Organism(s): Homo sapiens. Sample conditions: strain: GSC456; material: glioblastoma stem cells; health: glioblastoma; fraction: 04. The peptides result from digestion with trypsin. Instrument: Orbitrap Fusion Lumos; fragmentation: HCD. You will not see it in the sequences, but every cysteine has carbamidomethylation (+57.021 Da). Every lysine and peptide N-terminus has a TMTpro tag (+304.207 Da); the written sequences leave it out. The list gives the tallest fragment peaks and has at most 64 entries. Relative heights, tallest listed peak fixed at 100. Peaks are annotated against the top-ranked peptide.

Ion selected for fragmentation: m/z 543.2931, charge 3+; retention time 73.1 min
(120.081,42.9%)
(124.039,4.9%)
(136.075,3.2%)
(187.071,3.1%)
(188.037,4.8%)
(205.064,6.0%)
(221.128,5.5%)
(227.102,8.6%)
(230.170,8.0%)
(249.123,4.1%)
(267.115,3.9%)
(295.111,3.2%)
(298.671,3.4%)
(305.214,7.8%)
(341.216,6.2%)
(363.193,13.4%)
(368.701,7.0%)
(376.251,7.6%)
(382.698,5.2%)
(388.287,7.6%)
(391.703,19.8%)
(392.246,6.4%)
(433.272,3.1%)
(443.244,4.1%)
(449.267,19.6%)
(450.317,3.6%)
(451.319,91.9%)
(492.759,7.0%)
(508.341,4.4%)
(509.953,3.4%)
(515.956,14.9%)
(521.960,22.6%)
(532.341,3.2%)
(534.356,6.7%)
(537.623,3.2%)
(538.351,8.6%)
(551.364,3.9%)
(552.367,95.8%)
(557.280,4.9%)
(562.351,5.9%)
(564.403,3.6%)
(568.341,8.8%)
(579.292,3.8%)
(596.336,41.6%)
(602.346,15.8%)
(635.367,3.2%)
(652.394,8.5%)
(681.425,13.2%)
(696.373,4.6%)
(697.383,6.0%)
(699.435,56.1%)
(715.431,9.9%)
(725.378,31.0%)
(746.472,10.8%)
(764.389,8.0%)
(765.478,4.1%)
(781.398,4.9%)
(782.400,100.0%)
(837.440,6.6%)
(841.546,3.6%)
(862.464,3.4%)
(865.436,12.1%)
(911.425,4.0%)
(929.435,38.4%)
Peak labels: 451.32 y1, 552.37 y2, 699.44 y3, 392.25 b1, 449.27 b2, 596.34 b3, 725.38 b4, 782.40 b5, 929.44 b6, 534.36 y2-H2O, 681.43 y3-H2O, 341.22 y3-H2O^2, 443.24 y5-H2O^2, 764.39 b5-H2O, 865.44 b6-CH4SO, 911.43 b6-H2O, 568.34 a3, 697.38 a4, 521.96 precursor-CH4SO^3, 187.07 internal-EG, 205.06 internal-GM(ox), 221.13 internal-FT-CO, 249.12 internal-FT, 267.12 internal-M(ox)F-CO, 295.11 internal-M(ox)F, 120.08 imm. F, 305.21 tag ion
Ranked matches: {"SGFEGM(ox)FTK": "99%"}
Mods: oxidation on M6
Molecular formula: C61[13C]14H116N12[15N]4O21S
Theoretical neutral mass: 1626.8573 Da
Precursor error: +0.1 ppm
Matched intensity: 73%
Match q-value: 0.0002
Source protein: E3 SUMO-protein ligase RanBP2 (RANBP2, P49792)
Protein's organism: Homo sapiens
Precursor neutral mass: 1626.857 Da